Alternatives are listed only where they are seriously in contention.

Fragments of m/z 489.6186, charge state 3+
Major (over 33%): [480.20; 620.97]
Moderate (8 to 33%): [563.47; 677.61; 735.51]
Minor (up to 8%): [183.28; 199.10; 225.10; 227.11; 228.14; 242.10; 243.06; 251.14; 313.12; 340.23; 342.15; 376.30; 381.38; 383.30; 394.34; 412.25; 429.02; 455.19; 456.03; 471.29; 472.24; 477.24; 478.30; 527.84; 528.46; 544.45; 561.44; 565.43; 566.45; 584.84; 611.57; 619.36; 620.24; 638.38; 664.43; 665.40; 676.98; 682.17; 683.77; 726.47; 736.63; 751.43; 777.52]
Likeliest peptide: ILDAVVAQEPLHR[Label:13C(6)]
Assignment confidence: 0.99
Lower-ranked matches: none found
Mods: a heavy SILAC label on R13
Chemical formula: C59[13C]6H109N19O19
Error: -0.6 ppm
Explained intensity: 51%
Organism: Homo sapiens
Precursor neutral mass: 1465.834 Da
Order not shown by the fragments: V6-R13
Explained peaks: [(199.10, "a(2)+"), (227.11, "b(2)+"), (342.15, "b(3)+"), (478.30, "y(8)++"), (527.84, "y(9)++"), (563.47, "y(10)++"), (620.97, "y(11)++"), (677.61, "y(12)++")]

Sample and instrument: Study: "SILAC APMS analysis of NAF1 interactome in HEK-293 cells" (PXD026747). Species sampled: Homo sapiens. The digestion used trypsin. Run on LTQ Orbitrap Elite. Fragment m/z values are accurate only to about 0.5.